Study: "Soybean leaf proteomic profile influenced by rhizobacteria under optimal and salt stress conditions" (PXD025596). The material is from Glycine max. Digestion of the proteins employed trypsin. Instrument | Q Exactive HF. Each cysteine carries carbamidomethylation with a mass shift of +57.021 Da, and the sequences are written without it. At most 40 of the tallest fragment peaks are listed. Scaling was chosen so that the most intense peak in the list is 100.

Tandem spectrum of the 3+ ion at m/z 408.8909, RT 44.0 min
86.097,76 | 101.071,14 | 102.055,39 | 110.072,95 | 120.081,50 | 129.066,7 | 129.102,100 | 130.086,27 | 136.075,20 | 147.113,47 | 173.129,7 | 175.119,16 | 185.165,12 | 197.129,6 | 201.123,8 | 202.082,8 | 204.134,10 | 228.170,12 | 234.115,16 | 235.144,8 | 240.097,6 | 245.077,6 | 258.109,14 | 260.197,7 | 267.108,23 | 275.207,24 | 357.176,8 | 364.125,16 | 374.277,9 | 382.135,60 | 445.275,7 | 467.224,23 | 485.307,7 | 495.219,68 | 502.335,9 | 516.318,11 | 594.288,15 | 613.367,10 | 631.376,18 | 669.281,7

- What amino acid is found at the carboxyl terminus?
  Lysine [K].

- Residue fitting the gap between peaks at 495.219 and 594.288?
  A gap of 99.069 fits valine (V), residue mass 99.068.

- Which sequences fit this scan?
  1. HEDIVEQVKK: firm

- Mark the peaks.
  86.097 (imm L/I); 101.071 (imm Q); 102.055 (imm E); 110.072 (imm H); 129.102 (y1-H2O); 130.086 (y1-NH3); 147.113 (y1); 228.170 (VK internal); 240.097 (EQ-H2O internal); 245.077 (ED internal); 258.109 (EQ internal); 267.108 (b2); 275.207 (y2); 357.176 (VEQ internal); 364.125 (b3-H2O); 374.277 (y3); 382.135 (b3); 467.224 (a4); 485.307 (y4-NH3); 495.219 (b4); 502.335 (y4); 594.288 (b5); 613.367 (y5-H2O); 631.376 (y5)

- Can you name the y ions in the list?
  y1, y2, y3, y4 and y5.

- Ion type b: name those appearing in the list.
  b2, b3, b4 and b5.

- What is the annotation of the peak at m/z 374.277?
  That peak, m/z 374.277, is y3: the last 3 residues (VKK), charge 1+.